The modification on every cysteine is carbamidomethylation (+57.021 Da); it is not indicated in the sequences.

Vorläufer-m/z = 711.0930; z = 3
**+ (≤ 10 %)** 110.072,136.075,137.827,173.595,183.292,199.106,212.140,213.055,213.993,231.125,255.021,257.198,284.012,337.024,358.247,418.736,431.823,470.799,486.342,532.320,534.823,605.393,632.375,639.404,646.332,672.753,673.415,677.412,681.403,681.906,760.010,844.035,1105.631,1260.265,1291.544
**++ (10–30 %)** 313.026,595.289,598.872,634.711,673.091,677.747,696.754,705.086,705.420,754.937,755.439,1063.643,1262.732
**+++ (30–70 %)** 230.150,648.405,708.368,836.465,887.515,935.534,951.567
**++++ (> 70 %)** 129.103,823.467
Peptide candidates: {"TKKKHFVAQKVKLFRASD": "99%"}
PTMs: none
Chemical formula: C98H163N29O24
Bonds covered: 13 of 17
Taxon: Homo sapiens
Observed mass: 2130.257 Da
Peak assignments:
595.289: y5
708.368: y6
836.465: y7
418.736: y7++
935.534: y8
1063.643: y9
532.320: y9++
1262.732: y11
681.403: y12++
754.937: y13++
823.467: y14++
887.515: y15++
951.567: y16++
634.711: y16+++
677.412: y17+++
230.150: b2
358.247: b3
486.342: b4
470.799: b8++
534.823: b9++
598.872: b10++
648.405: b11++
212.140: b2-H2O
605.393: b5-H2O
639.404: b11-H2O++
705.086: p-H2O+++
705.420: p-NH3+++
257.198: internal-KK
110.072: immonium H
677.747: y17+++ isotope
681.906: y12++ isotope
755.439: y13++ isotope

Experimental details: Origin (species): Homo sapiens. Fragmentation = HCD.